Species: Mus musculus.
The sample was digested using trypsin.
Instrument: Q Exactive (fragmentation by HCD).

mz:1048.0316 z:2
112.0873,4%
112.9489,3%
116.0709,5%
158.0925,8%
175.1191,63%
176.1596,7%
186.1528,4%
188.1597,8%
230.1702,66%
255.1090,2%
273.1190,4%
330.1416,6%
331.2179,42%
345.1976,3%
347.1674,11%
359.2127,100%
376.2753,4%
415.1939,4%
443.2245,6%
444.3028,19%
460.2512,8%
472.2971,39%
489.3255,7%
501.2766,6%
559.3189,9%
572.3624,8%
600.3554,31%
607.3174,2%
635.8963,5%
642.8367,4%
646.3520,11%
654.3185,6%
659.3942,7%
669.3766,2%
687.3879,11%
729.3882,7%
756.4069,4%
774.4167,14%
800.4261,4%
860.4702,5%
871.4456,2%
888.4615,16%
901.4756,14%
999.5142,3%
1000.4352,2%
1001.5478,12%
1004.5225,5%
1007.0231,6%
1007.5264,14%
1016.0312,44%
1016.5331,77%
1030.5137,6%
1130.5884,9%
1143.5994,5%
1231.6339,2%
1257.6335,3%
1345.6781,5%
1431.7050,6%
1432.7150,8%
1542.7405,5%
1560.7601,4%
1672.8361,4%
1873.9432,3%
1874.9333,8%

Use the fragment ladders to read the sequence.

In neutral form, the 2+ precursor at m/z 1048.0316 has a mass of 2094.049 Da.

Starting from water plus a proton (19.018), the y series reads from the C-terminus:
y1 175.1191: +156.1013 = R
y3 347.1674: +172.0483 = a gap, perhaps D + G
y4 460.2512: +113.0838 = L/I
y5 559.3189: +99.0677 = V
y6 646.3520: +87.0331 = S
MH+ exceeds the last y ion by 1448.70, corresponding to an unread stretch

Take a proton (1.007) as the start and read the b series from the N-terminus:
b1 359.2127: +358.2054 = E with the terminal +229.16
b2 472.2971: +113.0844 = L/I
b3 600.3554: +128.0583 = Q
b4 687.3879: +87.0325 = S
b5 774.4167: +87.0288 = S
b6 888.4615: +114.0448 = N
b7 1001.5478: +113.0863 = L/I
b8 1130.5884: +129.0406 = E
b9 1231.6339: +101.0455 = T

From b 1231.6339, y 646.3520 and the neutral mass: 218.08 = a gap, perhaps A + M(+15.99), or M + S

These steps get as far as (tmt)-ELQSSNLET[gap 218.08]SVL[gap 172.0483]R, leaving the gaps open. L = Leu or Ile.

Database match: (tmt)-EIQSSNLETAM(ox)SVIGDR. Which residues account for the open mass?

218.08: AM(ox), 218.073 by calculation
172.0483: GD, 172.048 by calculation
Calculated mass 2094.047 Da; observed 2094.049 Da.

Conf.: 0.99
Fragment matches: y1+ (175.12); y3+ (347.17); y4+ (460.25); y5+ (559.32); y6+ (646.35); b1+ (359.21); b2+ (472.30); b3+ (600.36); b4+ (687.39); b5+ (774.42); b6+ (888.46); b7+ (1001.55); b8+ (1130.59); b9+ (1231.63); y1-NH3+ (158.09); y2-NH3+ (273.12); y3-NH3+ (330.14); y4-NH3+ (443.22); y7-CH4SO+ (729.39); y8-CH4SO+ (800.43); y9-CH4SO+ (901.48); y10-CH4SO+ (1030.51); y11-CH4SO+ (1143.60); b4-H2O+ (669.38); b5-H2O+ (756.41); b11-H2O+ (1431.71); a1+ (331.22); a2+ (444.30); a3+ (572.36); a4+ (659.39); a6+ (860.47); parent-CH4SO++ (1016.03); Imm-R-NH3 (112.09); intact tag (230.17); parent-CH4SO++ M+1 (1016.53); b11-H2O+ M+1 (1432.72)